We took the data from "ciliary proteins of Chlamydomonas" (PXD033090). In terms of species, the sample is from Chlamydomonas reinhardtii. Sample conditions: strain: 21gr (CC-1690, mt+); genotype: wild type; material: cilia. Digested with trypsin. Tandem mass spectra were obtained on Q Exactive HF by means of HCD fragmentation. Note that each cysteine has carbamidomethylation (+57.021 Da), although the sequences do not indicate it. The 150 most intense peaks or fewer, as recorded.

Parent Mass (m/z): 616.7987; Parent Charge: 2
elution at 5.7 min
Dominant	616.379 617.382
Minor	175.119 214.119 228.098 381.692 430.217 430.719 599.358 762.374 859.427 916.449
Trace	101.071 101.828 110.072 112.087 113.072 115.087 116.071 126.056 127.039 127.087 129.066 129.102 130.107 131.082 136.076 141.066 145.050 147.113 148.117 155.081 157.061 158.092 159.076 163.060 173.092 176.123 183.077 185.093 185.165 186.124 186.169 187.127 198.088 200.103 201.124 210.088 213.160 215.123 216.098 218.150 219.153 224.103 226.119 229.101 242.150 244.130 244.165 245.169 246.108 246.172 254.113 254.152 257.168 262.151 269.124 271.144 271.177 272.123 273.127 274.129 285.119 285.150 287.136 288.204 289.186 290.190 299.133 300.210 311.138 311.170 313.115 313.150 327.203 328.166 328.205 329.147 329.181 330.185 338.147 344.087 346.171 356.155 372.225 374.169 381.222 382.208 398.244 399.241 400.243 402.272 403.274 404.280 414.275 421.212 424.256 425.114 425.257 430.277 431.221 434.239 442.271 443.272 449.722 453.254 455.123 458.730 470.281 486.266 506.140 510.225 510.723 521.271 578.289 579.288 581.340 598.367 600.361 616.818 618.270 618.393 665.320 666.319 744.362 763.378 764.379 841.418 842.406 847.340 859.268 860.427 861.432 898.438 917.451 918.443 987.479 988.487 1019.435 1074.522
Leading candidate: ASSAGPPSGSATSR
Certainty: almost certain, 99%
Lower-ranked matches: -
Mods: none
Chemical formula: C48H81N17O21
Theoretical neutral mass: 1231.5793 Da
Matched intensity: 33%
Bonds covered: 11 of 13
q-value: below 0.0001
Protein match: Uncharacterized protein (CHLRE_06g308000v5, A0A2K3DRH4)
Organism: Chlamydomonas reinhardtii
Fragment matches: 175.12 y1 +R, 262.15 y2 +S, 434.24 y4 +AT, 521.27 y5 +S, 578.29 y6 +G, 665.32 y7 +S, 762.37 y8 +P, 381.69 y8(2+), 859.43 y9 +P, 430.22 y9(2+), 916.45 y10 +G, 458.73 y10(2+), 987.48 y11 +A, 1074.52 y12 +S, 159.08 b2 +AS, 246.11 b3 +S, 374.17 b5 +AG, 158.09 y1-NH3, 346.17 y3-NH3, 744.36 y8-H2O, 841.42 y9-H2O, 842.41 y9-NH3, 421.21 y9-H2O(2+), 898.44 y10-H2O, 449.72 y10-H2O(2+), 141.07 b2-H2O, 228.10 b3-H2O, 299.13 b4-H2O, 356.16 b5-H2O, 131.08 a2, 101.07 int(AG-CO), 127.09 int(GP-CO), 129.07 int(AG), 155.08 int(GP), 173.09 int(AT), 185.09 int(PS), 198.09 int(SAG-H2O), 216.10 int(SAG), 226.12 int(AGP), 313.15 int(SAGP), 329.15 int(PSGS), 112.09 Imm-R-NH3, 176.12 y1 M+1, 229.10 b3-H2O M+1, 430.72 y9(2+) M+1, 431.22 y9(2+) M+2, 579.29 y6 M+1, 666.32 y7 M+1, 763.38 y8 M+1, 764.38 y8 M+2, 860.43 y9 M+1, 861.43 y9 M+2, 917.45 y10 M+1, 988.49 y11 M+1